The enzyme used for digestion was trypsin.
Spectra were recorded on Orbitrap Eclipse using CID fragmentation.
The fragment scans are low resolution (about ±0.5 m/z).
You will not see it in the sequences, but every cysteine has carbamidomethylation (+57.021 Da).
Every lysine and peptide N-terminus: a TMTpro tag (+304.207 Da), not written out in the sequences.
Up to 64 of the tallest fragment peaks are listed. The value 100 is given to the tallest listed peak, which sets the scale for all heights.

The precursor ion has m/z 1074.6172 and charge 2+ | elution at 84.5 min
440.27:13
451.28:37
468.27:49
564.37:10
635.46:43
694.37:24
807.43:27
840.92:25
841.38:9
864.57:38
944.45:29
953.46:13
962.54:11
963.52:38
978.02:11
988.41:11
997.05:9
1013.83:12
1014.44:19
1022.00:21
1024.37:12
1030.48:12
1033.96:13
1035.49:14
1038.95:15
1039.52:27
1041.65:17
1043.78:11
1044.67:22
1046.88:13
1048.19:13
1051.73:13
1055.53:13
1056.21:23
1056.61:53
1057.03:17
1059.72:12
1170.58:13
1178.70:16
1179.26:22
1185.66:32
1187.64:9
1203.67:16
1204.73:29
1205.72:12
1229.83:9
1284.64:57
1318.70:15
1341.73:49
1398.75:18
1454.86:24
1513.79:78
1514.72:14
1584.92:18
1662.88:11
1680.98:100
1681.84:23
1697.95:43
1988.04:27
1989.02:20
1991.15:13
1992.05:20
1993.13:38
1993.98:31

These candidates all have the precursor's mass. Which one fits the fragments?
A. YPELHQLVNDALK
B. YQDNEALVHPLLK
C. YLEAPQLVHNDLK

Answer: A

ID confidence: very high, 99%
Annotated peaks: 440.27 (a1); 451.28 (y1); 468.27 (b1); 564.37 (y2); 635.46 (y3); 694.37 (b3); 807.43 (b4); 864.57 (y5); 944.45 (b5); 963.52 (y6); 1055.53 (b6-NH3); 1059.72 (y7-NH3); 1185.66 (b7); 1187.64 (y8-NH3); 1204.73 (y8); 1205.72 (y8 M+1); 1284.64 (b8); 1341.73 (y9); 1398.75 (b9); 1454.86 (y10); 1513.79 (b10); 1514.72 (b10 M+1); 1584.92 (b11); 1662.88 (y12-H2O); 1680.98 (y12); 1681.84 (y12 M+1); 1697.95 (b12)